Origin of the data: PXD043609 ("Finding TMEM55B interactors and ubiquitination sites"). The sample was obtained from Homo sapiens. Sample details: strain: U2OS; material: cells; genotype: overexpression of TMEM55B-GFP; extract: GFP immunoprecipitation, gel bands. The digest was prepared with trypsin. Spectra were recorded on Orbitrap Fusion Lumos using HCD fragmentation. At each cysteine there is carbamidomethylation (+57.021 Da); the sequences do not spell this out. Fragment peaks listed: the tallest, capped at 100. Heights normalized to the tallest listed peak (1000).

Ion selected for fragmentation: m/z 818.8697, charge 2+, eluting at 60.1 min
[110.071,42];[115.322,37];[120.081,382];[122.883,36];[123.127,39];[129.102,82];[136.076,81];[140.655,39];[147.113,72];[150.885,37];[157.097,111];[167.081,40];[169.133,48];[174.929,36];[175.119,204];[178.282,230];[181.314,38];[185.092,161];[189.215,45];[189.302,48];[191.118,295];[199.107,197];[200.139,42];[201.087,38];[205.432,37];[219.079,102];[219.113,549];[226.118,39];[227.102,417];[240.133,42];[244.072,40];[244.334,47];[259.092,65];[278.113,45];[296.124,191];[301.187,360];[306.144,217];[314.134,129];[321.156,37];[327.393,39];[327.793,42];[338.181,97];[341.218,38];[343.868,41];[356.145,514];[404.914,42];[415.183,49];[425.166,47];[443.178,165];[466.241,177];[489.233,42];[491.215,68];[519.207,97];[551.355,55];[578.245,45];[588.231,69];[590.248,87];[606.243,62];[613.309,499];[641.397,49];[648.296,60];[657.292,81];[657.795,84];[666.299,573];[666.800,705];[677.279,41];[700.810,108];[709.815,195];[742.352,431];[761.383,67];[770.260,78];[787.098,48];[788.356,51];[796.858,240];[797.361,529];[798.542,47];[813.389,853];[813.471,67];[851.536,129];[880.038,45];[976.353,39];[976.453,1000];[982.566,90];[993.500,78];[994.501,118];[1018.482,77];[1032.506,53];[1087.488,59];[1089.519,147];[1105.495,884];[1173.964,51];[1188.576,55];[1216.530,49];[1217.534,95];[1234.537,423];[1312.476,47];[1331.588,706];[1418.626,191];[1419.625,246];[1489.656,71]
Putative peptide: FASPEEYAEFQYR (prob. 99%)
Mods: none | Molecular formula: C76H101N17O24 | Calculated monoisotopic mass: 1635.7205 Da | Backbone bonds with an ion: 12 of 12 | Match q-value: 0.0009 | Source protein: Ankyrin repeat and IBR domain-containing protein 1 (ANKIB1, Q9P2G1) | Residues: 757-769 | Organism: Homo sapiens | Precursor neutral mass: 1635.725 Da | Order not fixed by the main ion series: none
Peak labels:
  120.081 imm(F)
  136.076 imm(Y)
  157.097 internal SP-CO
  167.081 internal SP-H2O
  175.119 y1
  185.092 internal SP
  191.118 a2
  199.107 internal PE-CO
  201.087 internal AE
  219.113 b2
  227.102 internal PE
  259.092 internal EE
  296.124 internal SPE-H2O
  306.144 b3
  314.134 internal SPE
  321.156 y2-NH3
  338.181 y2
  356.145 internal PEE
  443.178 internal SPEE
  466.241 y3
  519.207 internal PEEY
  590.248 internal PEEYA
  613.309 y4
  657.292 y10-H2O 2+
  657.795 y10-H2O 2+ isotope
  666.299 y10 2+
  666.800 y10 2+ isotope
  700.810 y11-H2O 2+
  709.815 y11 2+
  742.352 y5
  813.389 y6
  976.453 y7
  1087.488 y8-H2O
  1105.495 y8
  1216.530 y9-H2O
  1234.537 y9
  1331.588 y10
  1418.626 y11
  1419.625 y11 isotope
  1489.656 y12